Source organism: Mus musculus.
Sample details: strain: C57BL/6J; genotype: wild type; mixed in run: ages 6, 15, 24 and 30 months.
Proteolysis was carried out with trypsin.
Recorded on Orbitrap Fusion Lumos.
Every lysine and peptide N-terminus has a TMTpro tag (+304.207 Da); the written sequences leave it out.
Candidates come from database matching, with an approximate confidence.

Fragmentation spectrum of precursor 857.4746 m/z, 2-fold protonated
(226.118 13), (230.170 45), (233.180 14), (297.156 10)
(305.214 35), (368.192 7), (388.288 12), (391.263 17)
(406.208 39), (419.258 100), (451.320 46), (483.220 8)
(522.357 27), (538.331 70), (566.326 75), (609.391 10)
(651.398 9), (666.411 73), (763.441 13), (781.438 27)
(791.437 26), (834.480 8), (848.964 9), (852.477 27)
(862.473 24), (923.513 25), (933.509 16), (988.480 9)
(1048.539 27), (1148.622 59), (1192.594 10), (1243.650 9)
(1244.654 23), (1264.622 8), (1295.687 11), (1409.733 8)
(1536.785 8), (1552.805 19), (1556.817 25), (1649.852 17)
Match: NFPQAAN(+0.98)GSAK, probability 99%
Precursor mass error: +0.2 ppm; Share of listed intensity explained: 76%; Bonds covered: 9 of 10; Taxon: Mus musculus; Order taken from the database: P3-Q4
Peak annotations:
  226.12 PQ internal
  297.16 PQA internal
  305.21 intact tag
  368.19 PQAA internal
  391.26 a1
  419.26 b1
  451.32 y1
  483.22 PQAAN(+0.98) internal
  522.36 y2
  538.33 a2
  566.33 b2
  609.39 y3
  666.41 y4
  763.44 a4
  781.44 y5
  791.44 b4
  834.48 a5
  848.96 parent-17(2+)
  852.48 y6
  862.47 b5
  923.51 y7
  933.51 b6
  1048.54 b7
  1148.62 y9
  1192.59 b9
  1295.69 y10